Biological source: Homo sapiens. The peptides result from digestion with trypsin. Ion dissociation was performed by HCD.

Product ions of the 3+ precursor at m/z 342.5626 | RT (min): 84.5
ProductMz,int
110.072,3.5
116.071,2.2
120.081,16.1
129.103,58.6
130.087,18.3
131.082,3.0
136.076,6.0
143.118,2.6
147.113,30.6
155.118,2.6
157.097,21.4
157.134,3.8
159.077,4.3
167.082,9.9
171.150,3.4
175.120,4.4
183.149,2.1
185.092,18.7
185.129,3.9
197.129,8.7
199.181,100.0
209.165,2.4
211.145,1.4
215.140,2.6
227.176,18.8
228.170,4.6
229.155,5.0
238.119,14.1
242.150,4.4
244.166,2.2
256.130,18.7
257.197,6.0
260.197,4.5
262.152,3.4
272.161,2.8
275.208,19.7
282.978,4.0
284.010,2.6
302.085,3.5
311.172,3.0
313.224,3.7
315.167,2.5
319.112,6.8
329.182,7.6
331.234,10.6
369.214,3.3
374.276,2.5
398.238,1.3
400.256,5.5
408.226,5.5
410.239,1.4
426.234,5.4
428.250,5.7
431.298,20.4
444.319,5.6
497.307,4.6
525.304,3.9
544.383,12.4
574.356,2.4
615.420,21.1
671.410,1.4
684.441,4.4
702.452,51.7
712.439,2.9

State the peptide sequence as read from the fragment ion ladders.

The precursor, m/z 342.5626 with charge state 3+, has neutral mass 1024.666 Da.

The y series goes from the C-terminus, and its starting value is water plus a proton (19.018):
y1 147.113: +128.095 = K
y2 275.208: +128.095 = K
y3 374.276: +99.068 = V
y4 431.298: +57.022 = G
y5 544.383: +113.085 = L/I
y6 615.420: +71.037 = A
y7 702.452: +87.032 = S
Intact peptide (MH+) less the final y ion: 323.22 = a gap, left open

That gives <323.22>SALGVKK; these steps do not settle the rest. L stands for leucine or isoleucine, which have the same mass.

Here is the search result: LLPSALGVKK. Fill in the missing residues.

- LLP: calculated 323.221, observed 323.22
Its calculated mass is 1024.664 Da, and the precursor gives 1024.666.

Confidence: 0.99
Annotated peaks: y1-H2O at 129.103, y1-NH3 at 130.087, internal SA-CO at 131.082, y1 at 147.113, internal GV at 157.097, internal AL-CO at 157.134, internal SA at 159.077, internal PS-H2O at 167.082, internal LP-CO at 183.149, internal PS at 185.092, internal AL at 185.129, a2 at 199.181, b2-H2O at 209.165, internal LP at 211.145, b2 at 227.176, internal VK at 228.170, internal PSA-H2O at 238.119, internal ALG at 242.150, internal PSA at 256.130, y2-H2O at 257.197, internal SAL at 272.161, y2 at 275.208, internal SALG at 329.182, internal LPSA at 369.214, y3 at 374.276, y8++ at 400.256, internal PSALG at 426.234, y4 at 431.298, internal PSALGV at 525.304, y5 at 544.383, y6 at 615.420, y7-H2O at 684.441, y7 at 702.452